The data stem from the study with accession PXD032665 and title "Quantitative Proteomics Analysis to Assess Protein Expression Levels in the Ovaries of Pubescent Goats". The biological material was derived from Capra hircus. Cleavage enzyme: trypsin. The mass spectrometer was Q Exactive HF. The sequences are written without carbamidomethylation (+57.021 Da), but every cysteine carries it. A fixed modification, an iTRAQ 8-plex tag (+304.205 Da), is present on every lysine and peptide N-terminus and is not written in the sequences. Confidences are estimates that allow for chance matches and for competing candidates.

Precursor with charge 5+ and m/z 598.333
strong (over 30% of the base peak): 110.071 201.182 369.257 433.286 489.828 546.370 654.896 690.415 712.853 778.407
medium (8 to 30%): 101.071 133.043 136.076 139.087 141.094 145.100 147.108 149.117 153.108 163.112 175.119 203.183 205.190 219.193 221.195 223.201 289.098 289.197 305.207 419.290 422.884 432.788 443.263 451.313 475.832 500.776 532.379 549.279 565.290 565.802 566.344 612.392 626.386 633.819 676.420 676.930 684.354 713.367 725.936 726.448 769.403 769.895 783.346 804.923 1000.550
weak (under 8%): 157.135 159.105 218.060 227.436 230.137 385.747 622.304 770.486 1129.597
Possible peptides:
#1 KQLLCGAAIGTHEDDKYR [99%]
Modified residues: only the fixed ones | Protein's organism: Capra hircus | Precursor neutral mass: 2986.629 Da
Ions assigned: imm(Q) = 101.071; imm(H) = 110.071; imm(C(cam)) = 133.043; imm(Y) = 136.076; y1 = 175.119; CG internal = 218.060; CGA internal = 289.098; b1++ = 369.257; y3++ = 385.747; y7+++ = 422.884; b2++ = 433.286; y4++ = 443.263; b3++ = 489.828; y5++ = 500.776; b4++ = 546.370; y6++ = 565.290; b5++ = 626.386; y7++ = 633.819; b6++ = 654.896; y8++ = 684.354; b7++ = 690.415; y9++ = 712.853; b8++ = 725.936; y10++ = 769.403; y3 = 770.486; y11++ = 804.923; y5 = 1000.550; y6 = 1129.597